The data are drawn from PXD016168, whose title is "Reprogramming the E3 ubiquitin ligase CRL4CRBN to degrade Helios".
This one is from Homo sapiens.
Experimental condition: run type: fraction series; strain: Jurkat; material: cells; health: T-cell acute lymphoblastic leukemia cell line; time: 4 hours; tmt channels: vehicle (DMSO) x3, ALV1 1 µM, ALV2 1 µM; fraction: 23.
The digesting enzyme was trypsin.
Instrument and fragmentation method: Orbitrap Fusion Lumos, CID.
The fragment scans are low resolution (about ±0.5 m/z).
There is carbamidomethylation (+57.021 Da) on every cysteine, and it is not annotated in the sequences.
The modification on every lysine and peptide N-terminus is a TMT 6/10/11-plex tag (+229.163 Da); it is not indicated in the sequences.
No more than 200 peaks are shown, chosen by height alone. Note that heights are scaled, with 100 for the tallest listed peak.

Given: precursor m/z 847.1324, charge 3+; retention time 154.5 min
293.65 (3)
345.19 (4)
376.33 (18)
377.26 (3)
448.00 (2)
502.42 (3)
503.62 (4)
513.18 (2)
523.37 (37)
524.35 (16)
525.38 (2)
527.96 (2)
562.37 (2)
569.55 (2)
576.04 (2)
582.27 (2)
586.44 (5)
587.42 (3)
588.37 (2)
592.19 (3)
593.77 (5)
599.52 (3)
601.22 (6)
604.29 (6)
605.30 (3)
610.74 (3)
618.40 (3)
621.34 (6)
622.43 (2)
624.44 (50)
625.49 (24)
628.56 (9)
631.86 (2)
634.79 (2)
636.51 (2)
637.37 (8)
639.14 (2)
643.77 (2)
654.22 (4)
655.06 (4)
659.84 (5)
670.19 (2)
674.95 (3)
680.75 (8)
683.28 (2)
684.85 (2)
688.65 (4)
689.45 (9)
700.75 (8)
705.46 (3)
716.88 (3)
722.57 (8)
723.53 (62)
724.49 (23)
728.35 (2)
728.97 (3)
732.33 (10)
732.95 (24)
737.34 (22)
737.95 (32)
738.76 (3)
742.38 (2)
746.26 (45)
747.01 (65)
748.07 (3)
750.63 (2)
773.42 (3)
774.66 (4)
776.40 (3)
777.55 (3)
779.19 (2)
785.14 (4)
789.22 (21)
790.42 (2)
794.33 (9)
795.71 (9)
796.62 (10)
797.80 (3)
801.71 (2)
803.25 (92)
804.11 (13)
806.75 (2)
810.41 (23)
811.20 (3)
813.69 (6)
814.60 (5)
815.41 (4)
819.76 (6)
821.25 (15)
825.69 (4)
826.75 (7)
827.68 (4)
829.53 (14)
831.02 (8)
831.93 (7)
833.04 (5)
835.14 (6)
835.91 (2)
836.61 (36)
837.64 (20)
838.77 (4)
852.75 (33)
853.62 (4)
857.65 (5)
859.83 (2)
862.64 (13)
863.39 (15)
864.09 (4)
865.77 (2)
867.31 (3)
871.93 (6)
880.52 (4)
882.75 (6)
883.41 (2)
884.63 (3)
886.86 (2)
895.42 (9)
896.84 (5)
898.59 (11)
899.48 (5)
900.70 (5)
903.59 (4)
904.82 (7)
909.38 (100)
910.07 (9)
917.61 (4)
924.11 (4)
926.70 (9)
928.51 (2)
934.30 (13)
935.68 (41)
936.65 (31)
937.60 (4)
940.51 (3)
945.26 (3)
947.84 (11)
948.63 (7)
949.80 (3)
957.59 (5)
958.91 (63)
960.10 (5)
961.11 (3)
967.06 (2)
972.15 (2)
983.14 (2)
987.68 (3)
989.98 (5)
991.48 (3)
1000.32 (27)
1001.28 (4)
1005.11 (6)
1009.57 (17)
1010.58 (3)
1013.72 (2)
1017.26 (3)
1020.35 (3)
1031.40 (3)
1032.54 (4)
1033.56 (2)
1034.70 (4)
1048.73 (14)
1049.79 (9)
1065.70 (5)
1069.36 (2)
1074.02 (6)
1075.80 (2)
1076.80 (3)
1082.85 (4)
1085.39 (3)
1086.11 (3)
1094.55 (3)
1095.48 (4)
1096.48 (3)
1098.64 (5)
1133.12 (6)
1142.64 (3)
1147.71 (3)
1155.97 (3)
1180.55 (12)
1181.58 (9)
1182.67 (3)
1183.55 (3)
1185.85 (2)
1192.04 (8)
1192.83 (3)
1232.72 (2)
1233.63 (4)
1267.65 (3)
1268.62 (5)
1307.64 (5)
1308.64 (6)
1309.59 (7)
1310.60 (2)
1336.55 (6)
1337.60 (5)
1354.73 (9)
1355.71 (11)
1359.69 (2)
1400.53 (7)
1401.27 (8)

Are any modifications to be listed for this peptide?
No reportable modification.

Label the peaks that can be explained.
909.38 b15 2+ or y15 2+ | 803.25 b13 2+ | 958.91 b16 2+ | 723.53 y4 | 624.44 y3 | 746.26 b12 2+ | 935.68 y6 | 523.37 y2 | 836.61 y5 | 852.75 b14 2+ | 737.95 y11 2+ | 936.65 y6 M+1 | 625.49 y3 M+1 | 724.49 y4 M+1 | 837.64 y5 M+1 | 376.33 y1 | 524.35 y2 M+1 | 1048.73 y7 | 1180.55 b9 | 1049.79 y7 M+1 | 1354.73 b11 | 1181.58 b9 M+1 | 637.37 y9 2+ | 880.52 b6 | 377.26 y1 M+1 | 1267.65 b10 | 1185.85 y8

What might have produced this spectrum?
DYLTGTGQDSSHLVLVTFK (confidence 0.99)

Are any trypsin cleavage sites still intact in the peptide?
No missed sites.

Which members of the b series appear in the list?
b6, b9, b10, b11, b12, b13, b14 and b16.